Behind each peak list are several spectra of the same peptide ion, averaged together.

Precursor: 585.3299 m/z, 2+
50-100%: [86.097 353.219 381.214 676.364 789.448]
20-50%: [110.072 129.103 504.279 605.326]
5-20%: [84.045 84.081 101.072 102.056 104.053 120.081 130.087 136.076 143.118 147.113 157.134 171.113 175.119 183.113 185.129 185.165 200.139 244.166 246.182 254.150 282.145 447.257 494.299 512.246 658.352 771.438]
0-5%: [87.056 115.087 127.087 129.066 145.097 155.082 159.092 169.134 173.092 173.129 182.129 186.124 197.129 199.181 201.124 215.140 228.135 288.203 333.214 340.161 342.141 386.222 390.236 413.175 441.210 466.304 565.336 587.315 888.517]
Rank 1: Q(pyro)GIVLATGGGSVK
Estimated probability: 0.99
Modifications: cyclisation to pyroglutamate on Q1
Matched intensity: 80%
Bond coverage: 10 of 12
Protein: Shikimate kinase 1 (aroK, P0A6D7)
Location: 74-86
Stretches of unproven order: Q1-I3
Peak assignments:
- 84.045: a1+
- 84.081: immonium K-NH3
- 86.097: immonium L/I
- 129.103: y1-H2O+
- 130.087: y1-NH3+
- 143.118: int(GI-CO)
- 145.097: int(AT-CO)
- 147.113: y1+
- 155.082: int(AT-H2O)
- 157.134: int(LA-CO)
- 171.113: int(GI)
- 173.092: int(AT)
- 185.129: int(LA)
- 246.182: y2+
- 254.150: a3+
- 282.145: b3+
- 333.214: y3+
- 353.219: a4+
- 381.214: b4+
- 386.222: y9-H2O++
- 390.236: y4+
- 447.257: y5+
- 466.304: a5+
- 494.299: b5+
- 504.279: y6+
- 565.336: b6+
- 587.315: y7-H2O+
- 605.326: y7+
- 658.352: y8-H2O+
- 676.364: y8+
- 771.438: y9-H2O+
- 789.448: y9+
- 888.517: y10+

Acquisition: Taxonomy: Escherichia coli. Fragmented using HCD.